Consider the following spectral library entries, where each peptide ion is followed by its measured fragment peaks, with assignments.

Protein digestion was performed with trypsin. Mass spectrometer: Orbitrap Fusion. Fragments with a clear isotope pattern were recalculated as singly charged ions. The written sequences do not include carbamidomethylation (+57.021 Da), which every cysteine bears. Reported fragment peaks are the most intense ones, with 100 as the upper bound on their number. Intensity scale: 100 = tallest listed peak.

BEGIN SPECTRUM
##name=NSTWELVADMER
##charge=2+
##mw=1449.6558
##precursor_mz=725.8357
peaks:
    120.081=21
    121.150=6
    129.102=24
    130.065=10
    130.075=6
    133.043=100
    136.076=12
    143.118=58
    147.113=13
    149.045=7
    159.092=31 [imm. W]
    160.044=8
    171.113=27
    175.120=14 [y1]
    176.019=6
    178.054=34
    183.113=7
    192.015=7
    201.123=8
    202.083=21 [b2]
    210.026=19
    221.087=6
    225.043=8
    240.134=33
    244.094=9
    246.127=71
    274.123=19
    281.049=6
    285.120=16 [b3-H2O]
    288.136=11
    294.183=14
    299.061=45
    331.144=89
    353.220=7
    359.030=20
    405.217=10
    423.228=12
    435.203=18 [y3]
    471.198=8 [b4-H2O]
    538.249=10
    621.265=27 [y5]
    639.299=17
    720.332=44 [y6]
    741.161=7
    752.386=14
    823.424=40
    833.418=30 [y7]
    962.455=27 [y8]
    1009.487=88
    1122.557=23
    1148.542=28 [y9]
    1149.531=8
    1282.579=25
END SPECTRUM
Certainty: confident, 99%

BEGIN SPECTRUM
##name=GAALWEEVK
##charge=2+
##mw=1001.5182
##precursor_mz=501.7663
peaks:
    100.252=9
    101.071=40 [a2]
    104.017=25
    110.072=13
    113.411=11
    120.081=26
    129.066=44 [b2]
    129.103=30 [y1-H2O]
    130.087=15 [y1-NH3]
    136.076=14
    147.113=21 [y1]
    150.971=21
    155.083=31
    157.133=22
    159.092=14 [imm. W]
    160.043=35
    171.113=77
    173.130=18
    175.119=20
    178.054=59
    185.165=18
    187.145=31
    199.108=66
    200.103=41 [b3]
    210.026=41
    213.160=11
    215.139=11
    220.647=59
    233.093=10
    236.574=10
    246.183=17 [y2]
    282.146=17
    375.223=10 [y3]
    490.260=26
    504.263=10 [y4]
    589.332=87
    690.344=40 [y5]
    702.415=46
    803.456=100
    884.901=11
END SPECTRUM
Certainty: confident, 99%

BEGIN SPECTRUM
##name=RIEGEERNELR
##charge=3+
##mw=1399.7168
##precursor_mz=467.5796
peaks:
    101.070=3
    102.055=8 [imm. E]
    110.071=17
    112.087=8 [imm. R-NH3]
    115.087=8
    120.081=13
    129.102=31
    130.087=8
    131.081=7
    136.076=9
    143.118=6
    147.113=12
    158.092=9 [y1-NH3]
    159.076=6
    171.112=4
    173.091=3
    175.119=33 [y1]
    176.220=3
    182.095=3
    182.130=3
    183.150=3
    185.092=3
    210.025=6
    210.760=3
    212.020=3
    217.083=4
    221.122=2
    221.147=6
    288.203=25 [y2]
    302.415=3
    333.185=3
    344.200=5 [y5^2]
    350.807=3
    362.029=3
    367.806=3
    379.085=14
    380.786=3
    399.236=3 [b3]
    417.247=3 [y3]
    432.087=3
    434.081=3
    440.265=5
    456.255=5 [b4]
    461.906=10 [prec-NH3^3]
    493.259=4
    531.290=3 [y4]
    543.271=6
    548.764=5 [b9-NH3^2]
    585.298=21 [b5]
    590.327=4
    612.279=3
    671.347=3
    701.342=3
    733.428=3
    774.465=4
    816.431=19 [y6]
    1113.542=16 [b9]
    1244.617=8 [y10]
    1400.725=100 [prec]
END SPECTRUM
Certainty: confident, 99%